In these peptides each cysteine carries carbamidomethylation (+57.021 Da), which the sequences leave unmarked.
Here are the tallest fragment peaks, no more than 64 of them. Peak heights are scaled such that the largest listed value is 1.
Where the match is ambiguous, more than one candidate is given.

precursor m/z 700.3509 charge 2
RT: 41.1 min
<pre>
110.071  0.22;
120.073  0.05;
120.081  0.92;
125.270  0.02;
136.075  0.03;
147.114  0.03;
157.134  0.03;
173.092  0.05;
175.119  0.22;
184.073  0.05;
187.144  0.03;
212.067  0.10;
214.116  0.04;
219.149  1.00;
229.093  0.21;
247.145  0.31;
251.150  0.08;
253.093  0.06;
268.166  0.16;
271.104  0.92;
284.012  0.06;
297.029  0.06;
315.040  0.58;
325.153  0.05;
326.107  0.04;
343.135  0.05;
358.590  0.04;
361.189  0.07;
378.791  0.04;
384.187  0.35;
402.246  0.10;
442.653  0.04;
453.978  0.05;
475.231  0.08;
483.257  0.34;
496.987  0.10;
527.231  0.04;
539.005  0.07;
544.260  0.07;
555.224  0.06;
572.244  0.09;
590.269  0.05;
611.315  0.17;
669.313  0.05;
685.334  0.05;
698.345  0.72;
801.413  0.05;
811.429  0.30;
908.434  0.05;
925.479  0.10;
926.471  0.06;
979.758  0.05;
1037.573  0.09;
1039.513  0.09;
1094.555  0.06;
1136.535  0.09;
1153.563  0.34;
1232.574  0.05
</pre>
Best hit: FVNNNLSQVIHD
ID confidence: secure
Mods: none | Error: -1.4 ppm | Protein: Disintegrin and metalloproteinase domain-containing protein 30 (ADAM30, Q9UKF2) | Protein's organism: Homo sapiens | Measured neutral mass: 1398.687 Da
Peak assignments: y2 = 271.10, y3 = 384.19, y4 = 483.26, y5 = 611.32, y6 = 698.35, y7 = 811.43, y8 = 925.48, y9 = 1039.51, y10 = 1153.56, b2 = 247.15, b3 = 361.19, b4 = 475.23, y2-H2O = 253.09, y8-NH3 = 908.43, y10-NH3 = 1136.54, b5-NH3 = 572.24, b6-NH3 = 685.33, a2 = 219.15, internal NN = 229.09, internal IH = 251.15, internal NNN = 343.14, immonium H = 110.07, immonium F = 120.08

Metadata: The sample was sourced from Homo sapiens. Fragmented using HCD.